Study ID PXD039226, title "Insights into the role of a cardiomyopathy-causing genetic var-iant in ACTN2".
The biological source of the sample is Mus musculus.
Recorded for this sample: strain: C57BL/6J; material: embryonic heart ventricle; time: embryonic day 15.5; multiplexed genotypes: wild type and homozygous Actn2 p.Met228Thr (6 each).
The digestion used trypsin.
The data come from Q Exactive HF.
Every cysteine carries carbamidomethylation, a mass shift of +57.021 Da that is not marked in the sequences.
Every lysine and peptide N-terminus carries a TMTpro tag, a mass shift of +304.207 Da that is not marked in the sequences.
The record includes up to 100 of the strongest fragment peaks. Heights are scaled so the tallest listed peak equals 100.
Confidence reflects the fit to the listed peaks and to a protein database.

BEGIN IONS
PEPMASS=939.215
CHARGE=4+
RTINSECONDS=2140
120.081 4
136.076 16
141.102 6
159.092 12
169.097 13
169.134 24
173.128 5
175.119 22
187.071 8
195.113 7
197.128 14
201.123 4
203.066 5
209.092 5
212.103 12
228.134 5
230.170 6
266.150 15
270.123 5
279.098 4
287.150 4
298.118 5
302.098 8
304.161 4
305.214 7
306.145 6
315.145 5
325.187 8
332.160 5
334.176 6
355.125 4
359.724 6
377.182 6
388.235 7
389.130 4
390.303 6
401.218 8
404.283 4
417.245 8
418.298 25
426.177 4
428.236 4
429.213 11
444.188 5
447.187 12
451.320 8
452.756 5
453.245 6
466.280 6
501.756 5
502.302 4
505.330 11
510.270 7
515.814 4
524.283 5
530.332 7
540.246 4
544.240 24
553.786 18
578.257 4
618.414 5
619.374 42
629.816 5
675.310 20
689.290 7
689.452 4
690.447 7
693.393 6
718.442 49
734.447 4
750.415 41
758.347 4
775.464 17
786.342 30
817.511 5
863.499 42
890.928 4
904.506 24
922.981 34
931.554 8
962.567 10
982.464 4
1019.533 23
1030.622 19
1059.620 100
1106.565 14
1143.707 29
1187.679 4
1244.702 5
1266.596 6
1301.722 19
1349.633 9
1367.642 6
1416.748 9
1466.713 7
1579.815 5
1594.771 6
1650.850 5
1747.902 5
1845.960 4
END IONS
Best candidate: ISNVGEDSCTVQWEPPAYDGGQPVLGYILER, probability 99%
Modified residues: only the fixed ones
Elemental formula: C160[13C]7H254N40[15N]2O54S
Cleavages seen: 29 of 30
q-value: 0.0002
Protein match: Myosin-binding protein C, cardiac-type (Mybpc3, O70468)
Position in protein: 776-806
Measured neutral mass: 3752.831 Da
Annotated peaks: [(175.119, "y1+"), (304.161, "y2+"), (417.245, "y3+"), (530.332, "y4+"), (693.393, "y5+"), (750.415, "y6+"), (863.499, "y7+"), (962.567, "y8+"), (1059.620, "y9+"), (1187.679, "y10+"), (1244.702, "y11+"), (1301.722, "y12+"), (1416.748, "y13+"), (1579.815, "y14+"), (1650.850, "y15+"), (1747.902, "y16+"), (922.981, "y17++"), (418.298, "b1+"), (505.330, "b2+"), (619.374, "b3+"), (718.442, "b4+"), (775.464, "b5+"), (904.506, "b6+"), (1019.533, "b7+"), (1106.565, "b8+"), (1266.596, "b9+"), (1367.642, "b10+"), (1466.713, "b11+"), (1594.771, "b12+"), (1349.633, "b10-H2O+"), (390.303, "a1+"), (690.447, "a4+"), (141.102, "internal-PA-CO"), (169.097, "internal-PA"), (169.134, "internal-PV-CO"), (173.128, "internal-TV-CO"), (187.071, "internal-GE"), (195.113, "internal-PP"), (197.128, "internal-PV"), (201.123, "internal-TV"), (203.066, "internal-DS"), (228.134, "internal-VQ"), (266.150, "internal-PPA"), (279.098, "internal-YD"), (287.150, "internal-QW-CO"), (302.098, "internal-GED"), (315.145, "internal-QW"), (325.187, "internal-QPV"), (332.160, "internal-PAY"), (334.176, "internal-LGY"), (389.130, "internal-GEDS"), (426.177, "internal-QWE-H2O"), (429.213, "internal-PPAY"), (444.188, "internal-QWE"), (447.187, "internal-PAYD"), (544.240, "internal-PPAYD"), (136.076, "Imm-Y"), (159.092, "Imm-W"), (305.214, "intact tag")]